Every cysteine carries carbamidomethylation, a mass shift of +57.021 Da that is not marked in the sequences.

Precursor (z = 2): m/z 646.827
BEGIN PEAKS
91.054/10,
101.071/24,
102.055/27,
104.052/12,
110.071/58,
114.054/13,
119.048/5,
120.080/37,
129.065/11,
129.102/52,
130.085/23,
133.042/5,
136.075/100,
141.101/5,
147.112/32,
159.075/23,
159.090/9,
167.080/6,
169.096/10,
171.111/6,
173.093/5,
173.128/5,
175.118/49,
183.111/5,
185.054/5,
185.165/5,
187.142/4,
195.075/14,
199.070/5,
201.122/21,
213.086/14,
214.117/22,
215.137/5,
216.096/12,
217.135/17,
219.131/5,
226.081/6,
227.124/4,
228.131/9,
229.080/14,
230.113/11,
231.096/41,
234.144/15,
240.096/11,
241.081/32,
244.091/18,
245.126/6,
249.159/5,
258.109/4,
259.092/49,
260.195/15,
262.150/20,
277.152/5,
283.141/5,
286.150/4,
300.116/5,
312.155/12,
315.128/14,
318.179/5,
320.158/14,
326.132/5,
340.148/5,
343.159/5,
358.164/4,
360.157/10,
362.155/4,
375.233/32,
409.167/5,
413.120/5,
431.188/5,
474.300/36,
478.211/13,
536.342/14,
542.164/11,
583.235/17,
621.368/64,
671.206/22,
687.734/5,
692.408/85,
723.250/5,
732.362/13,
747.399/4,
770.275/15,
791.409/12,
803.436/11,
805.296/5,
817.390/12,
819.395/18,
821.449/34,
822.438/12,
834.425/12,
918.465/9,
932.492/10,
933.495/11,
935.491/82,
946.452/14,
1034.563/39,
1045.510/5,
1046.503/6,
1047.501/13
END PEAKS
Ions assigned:
102.055 a_1
120.080 imm(F)
173.128 internal IS-CO
175.118 y_1
183.111 internal IS-H2O
201.122 internal IS
214.117 internal VN
216.096 internal NE-CO
226.081 internal NE-H2O
231.096 a_2
241.081 b_2-H2O
244.091 internal NE
245.126 y_2-NH3
259.092 b_2
262.150 y_2
315.128 internal NEA
318.179 internal AFV
340.148 b_3-H2O
343.159 internal EVN
358.164 b_3
375.233 y_3
474.300 y_4
583.235 b_5-H2O
621.368 y_5
692.408 y_6
803.436 y_7-H2O
821.449 y_7
918.465 y_8-NH3
935.491 y_8
1034.563 y_9
Candidate peptides:
  EEVNEAFVISR - near certain, 99%
Modified residues: none; Elemental formula: C56H89N15O20; Calculated monoisotopic mass: 1291.6408 Da; Matched intensity: 47%; Bonds covered: 9 of 10; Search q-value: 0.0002; Measured neutral mass: 1291.639 Da
Probable second peptide in the scan: DCHEEVYCGSHAYPGQGVYLLK/4 at m/z 646.29, with y_1 147.112, y_2 260.195, b_3 413.120, y_4 536.342, b_4 542.164, b_5 671.206, b_6 770.275

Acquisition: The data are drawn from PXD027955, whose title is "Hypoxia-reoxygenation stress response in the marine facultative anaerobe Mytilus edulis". Source organism: Mytilus edulis. Experimental condition: material: digestive gland mitochondria; extract: phosphoprotein enrichment; treatment: normoxic control. The enzyme used for digestion was trypsin. Instrument used: Q Exactive.